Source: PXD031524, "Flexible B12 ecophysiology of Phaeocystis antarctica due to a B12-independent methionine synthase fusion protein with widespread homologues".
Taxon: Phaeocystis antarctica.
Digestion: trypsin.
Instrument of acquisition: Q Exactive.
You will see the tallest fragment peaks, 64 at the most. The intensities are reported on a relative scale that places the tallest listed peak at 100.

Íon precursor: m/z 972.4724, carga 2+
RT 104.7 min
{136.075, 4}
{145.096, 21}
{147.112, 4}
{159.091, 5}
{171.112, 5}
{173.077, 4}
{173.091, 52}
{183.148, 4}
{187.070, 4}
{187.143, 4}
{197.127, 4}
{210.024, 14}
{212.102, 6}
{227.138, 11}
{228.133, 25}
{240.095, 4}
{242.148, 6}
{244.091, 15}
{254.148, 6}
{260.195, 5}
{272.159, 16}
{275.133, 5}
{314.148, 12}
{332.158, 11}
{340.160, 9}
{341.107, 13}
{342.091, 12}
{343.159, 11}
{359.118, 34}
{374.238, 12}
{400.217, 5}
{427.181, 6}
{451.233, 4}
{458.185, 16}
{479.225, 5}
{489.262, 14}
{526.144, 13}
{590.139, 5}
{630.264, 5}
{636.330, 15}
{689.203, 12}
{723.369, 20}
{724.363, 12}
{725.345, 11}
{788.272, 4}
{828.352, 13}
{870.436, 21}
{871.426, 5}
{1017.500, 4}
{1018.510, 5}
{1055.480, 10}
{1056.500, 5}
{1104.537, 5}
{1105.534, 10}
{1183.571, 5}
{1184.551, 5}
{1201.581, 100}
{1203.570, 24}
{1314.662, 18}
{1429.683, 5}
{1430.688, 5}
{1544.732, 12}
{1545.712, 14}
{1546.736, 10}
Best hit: TAVQDDLPSFFSFDNLK (0.99)
Formula: C89H130N20O29
Explained intensity: 70%
Protein match: Uncharacterized protein (PANT1444_LOCUS3807, A0A7S0HD95)
Protein positions: 99-115
Protein's organism: Phaeocystis antarctica
Measured neutral mass: 1942.930 Da
Order not fixed by the main ion series: T1-A2
Peak labels: 147.112 [y1 +K]; 260.195 [y2 +L]; 374.238 [y3 +N]; 489.262 [y4 +D]; 636.330 [y5 +F]; 723.369 [y6 +S]; 870.436 [y7 +F]; 1017.500 [y8 +F]; 1104.537 [y9 +S]; 1201.581 [y10 +P]; 1314.662 [y11 +L]; 1429.683 [y12 +D]; 1544.732 [y13 +D]; 173.091 [b2 +TA]; 272.159 [b3 +V]; 400.217 [b4 +Q]; 630.264 [b6 +DD]; 1183.571 [y10-H2O]; 1184.551 [y10-NH3]; 254.148 [b3-H2O]; 725.345 [b7-H2O]; 1056.500 [b10-H2O]; 1203.570 [b11-H2O]; 145.096 [a2]; 171.112 [internal AV]; 228.133 [internal VQ]; 244.091 [internal QD]; 314.148 [internal PSF-H2O]; 332.158 [internal PSF]; 343.159 [internal VQD]; 359.118 [internal QDD]; 458.185 [internal VQDD]; 479.225 [internal PSFF]; 1018.510 [y8 13C]; 1430.688 [y12 13C]